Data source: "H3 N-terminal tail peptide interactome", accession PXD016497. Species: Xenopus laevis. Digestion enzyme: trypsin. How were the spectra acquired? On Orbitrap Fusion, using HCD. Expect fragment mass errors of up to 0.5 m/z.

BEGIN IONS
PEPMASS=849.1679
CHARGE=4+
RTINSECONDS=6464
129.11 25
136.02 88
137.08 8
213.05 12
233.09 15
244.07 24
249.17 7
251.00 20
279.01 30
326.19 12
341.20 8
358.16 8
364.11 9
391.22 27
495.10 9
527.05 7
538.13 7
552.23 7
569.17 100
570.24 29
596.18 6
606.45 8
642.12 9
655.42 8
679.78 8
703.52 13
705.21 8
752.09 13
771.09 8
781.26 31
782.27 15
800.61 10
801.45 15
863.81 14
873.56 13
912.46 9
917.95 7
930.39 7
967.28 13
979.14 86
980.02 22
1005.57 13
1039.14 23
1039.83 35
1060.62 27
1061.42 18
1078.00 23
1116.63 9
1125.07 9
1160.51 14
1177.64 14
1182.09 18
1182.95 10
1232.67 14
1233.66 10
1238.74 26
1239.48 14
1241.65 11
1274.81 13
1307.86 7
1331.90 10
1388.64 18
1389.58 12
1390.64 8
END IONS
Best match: YDTDFYILDKYPLAVRPFYTMPDPNNPK
ID confidence: 99%
Chemical formula: C160H229N35O45S; Explained intensity: 57%; From protein: Aspartate--tRNA ligase, cytoplasmic (dars1.S, Q8AVK0); Residues: 413-440; Species: Xenopus laevis; Observed mass: 3392.642 Da; Order not fixed by the main ion series: Y1-D2, L8-D9, L13-T20, P22-D23, P24-N25, P27-K28
Ion assignments: 569.17 y5; 136.02 Imm-Y; 979.14 y17^2; 781.26 y7; 279.01 b2; 570.24 y5 iso1; 1060.62 y18^2; 391.22 y7^2; 1238.74 y21^2; 244.07 y2; 251.00 a2; 1182.09 y20^2 or b19-H2O^2; 782.27 y7 iso1; 1232.67 b20-H2O^2; 863.81 y22^3; 967.28 y24^3; 1005.57 y25^3; 1241.65 b20^2; 912.46 y8; 1125.07 y19^2; 642.12 b5; 495.10 b4; 358.16 y3; 930.39 y16^2; 552.23 y5-NH3